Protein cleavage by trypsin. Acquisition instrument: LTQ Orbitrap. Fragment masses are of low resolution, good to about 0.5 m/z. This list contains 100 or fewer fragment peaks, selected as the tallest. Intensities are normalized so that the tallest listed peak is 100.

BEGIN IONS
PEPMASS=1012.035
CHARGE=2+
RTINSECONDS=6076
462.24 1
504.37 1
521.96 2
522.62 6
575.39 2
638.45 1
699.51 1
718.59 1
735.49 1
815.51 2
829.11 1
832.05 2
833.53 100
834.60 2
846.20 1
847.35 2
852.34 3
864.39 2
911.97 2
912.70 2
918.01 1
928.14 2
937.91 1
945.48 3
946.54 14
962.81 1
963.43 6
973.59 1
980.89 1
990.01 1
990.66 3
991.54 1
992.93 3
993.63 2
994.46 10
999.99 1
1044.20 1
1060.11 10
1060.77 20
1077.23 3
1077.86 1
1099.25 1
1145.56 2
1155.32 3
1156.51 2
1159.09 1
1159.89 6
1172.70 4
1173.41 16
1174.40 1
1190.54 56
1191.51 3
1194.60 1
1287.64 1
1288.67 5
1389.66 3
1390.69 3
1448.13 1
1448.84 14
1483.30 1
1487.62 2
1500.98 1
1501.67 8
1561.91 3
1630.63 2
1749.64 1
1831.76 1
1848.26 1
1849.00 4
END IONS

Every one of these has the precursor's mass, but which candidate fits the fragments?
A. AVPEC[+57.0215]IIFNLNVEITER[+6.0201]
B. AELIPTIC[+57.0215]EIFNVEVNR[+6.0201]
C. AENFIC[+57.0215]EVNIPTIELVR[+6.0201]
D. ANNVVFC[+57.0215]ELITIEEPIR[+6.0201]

C, namely AENFIC[+57.0215]EVNIPTIELVR[+6.0201]. How many b and y ions match? 1 for A, 4 for B, 19 for C and 0 for D.

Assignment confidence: 99%
Labelled peaks: y7 at 833.53; y8 at 946.54; y9 at 1060.77; y10 at 1159.89; y11 at 1288.67; y12 at 1448.84; y13 at 1561.91; b5 at 575.39; b7 at 864.39; b8 at 963.43; b9 at 1077.23; b10 at 1190.54; b13 at 1501.67; b8-H2O at 945.48; b10-H2O at 1172.70; b10-NH3 at 1173.41; y7 13C at 834.60; b10-NH3 13C at 1174.40; b10 13C at 1191.51